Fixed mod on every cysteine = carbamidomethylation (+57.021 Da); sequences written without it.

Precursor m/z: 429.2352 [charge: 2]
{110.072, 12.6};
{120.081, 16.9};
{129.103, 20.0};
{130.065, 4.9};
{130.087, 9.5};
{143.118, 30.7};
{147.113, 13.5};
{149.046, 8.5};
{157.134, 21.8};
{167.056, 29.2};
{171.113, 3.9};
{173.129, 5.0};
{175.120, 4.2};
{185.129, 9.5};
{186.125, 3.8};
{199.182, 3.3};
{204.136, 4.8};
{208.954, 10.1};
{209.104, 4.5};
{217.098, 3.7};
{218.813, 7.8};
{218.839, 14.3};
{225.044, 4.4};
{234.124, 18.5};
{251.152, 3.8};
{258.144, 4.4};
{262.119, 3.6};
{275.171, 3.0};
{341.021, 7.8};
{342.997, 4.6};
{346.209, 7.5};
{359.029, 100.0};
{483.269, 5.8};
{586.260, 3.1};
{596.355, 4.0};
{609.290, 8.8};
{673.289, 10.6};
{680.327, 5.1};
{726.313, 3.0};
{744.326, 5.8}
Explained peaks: 129.103 y1-H2O, 234.124 a2, 120.081 imm(F), 147.113 y1, 110.072 imm(H), 130.087 y1-NH3, 346.209 y3, 483.269 y4, 258.144 y2-NH3, 596.355 y5, 262.119 b2, 275.171 y2
Likeliest peptide: NFLHAQK
Estimated confidence: very strong
Chemical formula: C39H60N12O10
Monoisotopic mass: 856.4555 Da
Precursor mass error: +0.4 ppm
Protein: Protein-arginine deiminase type-3 (Padi3, Q9Z184)
Protein positions: 448-454
Taxon: Mus musculus
Observed mass: 856.456 Da
Order not fixed by the main ion series: N1-F2

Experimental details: Biological source: Mus musculus. The sample: material: back skin; extract: enzymatic decellularization (phospholipase A2). Peptides were produced with trypsin as the protease. Instrument for these spectra: Q Exactive HF.